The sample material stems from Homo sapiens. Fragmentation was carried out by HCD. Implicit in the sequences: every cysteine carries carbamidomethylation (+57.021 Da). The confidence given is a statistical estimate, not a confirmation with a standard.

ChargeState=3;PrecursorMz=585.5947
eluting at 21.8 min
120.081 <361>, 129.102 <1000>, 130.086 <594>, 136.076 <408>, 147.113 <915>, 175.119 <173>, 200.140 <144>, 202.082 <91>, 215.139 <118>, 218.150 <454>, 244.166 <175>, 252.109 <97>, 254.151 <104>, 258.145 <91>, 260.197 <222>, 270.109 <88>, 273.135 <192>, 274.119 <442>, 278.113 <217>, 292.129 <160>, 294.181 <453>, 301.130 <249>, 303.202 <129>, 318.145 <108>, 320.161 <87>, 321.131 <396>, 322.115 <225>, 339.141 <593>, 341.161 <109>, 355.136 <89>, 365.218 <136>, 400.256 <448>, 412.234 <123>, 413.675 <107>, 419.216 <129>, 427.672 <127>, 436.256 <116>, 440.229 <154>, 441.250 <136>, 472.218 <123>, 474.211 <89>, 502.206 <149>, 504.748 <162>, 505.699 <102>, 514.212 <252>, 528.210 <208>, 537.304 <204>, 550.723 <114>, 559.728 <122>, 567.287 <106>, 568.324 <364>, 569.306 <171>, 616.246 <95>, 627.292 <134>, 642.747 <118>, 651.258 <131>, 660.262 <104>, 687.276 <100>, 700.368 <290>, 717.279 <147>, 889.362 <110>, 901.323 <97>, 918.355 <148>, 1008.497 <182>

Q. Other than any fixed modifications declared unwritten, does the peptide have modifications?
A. No modification to report.

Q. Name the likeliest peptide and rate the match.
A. SNHYGGMGGGHYTAFAK [0.99]

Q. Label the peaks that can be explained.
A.
- 120.081: imm. F
- 129.102: y1-H2O
- 130.086: y1-NH3
- 136.076: imm. Y
- 147.113: y1
- 200.140: y2-H2O
- 202.082: b2
- 218.150: y2
- 252.109: int(NH)
- 273.135: int(HY-CO)
- 278.113: int(YGG)
- 301.130: int(HY)
- 320.161: int(TAF)
- 321.131: b3-H2O
- 322.115: b3-NH3
- 339.141: b3
- 365.218: y3
- 419.216: y7++
- 436.256: y4
- 474.211: a4
- 502.206: b4
- 504.748: y10++
- 528.210: b11++
- 537.304: y5
- 616.246: b6
- 627.292: y13++
- 651.258: b13-H2O++
- 660.262: b13++
- 687.276: b14-NH3++
- 700.368: y6
- 901.323: b10-NH3
- 918.355: b10
- 1008.497: y10

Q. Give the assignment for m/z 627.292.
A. The peak at m/z 627.292 comes from y13++, that is, the last 13 residues (GGMGGGHYTAFAK), charge 2+.

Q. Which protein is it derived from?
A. Ubiquitin carboxyl-terminal hydrolase 15 (USP15, Q9Y4E8), residues 881 to 897.

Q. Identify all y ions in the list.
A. y1, y2, y3, y4, y5, y6, y7, y10 and y13.

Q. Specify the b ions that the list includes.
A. b2, b3, b4, b6, b10, b11 and b13.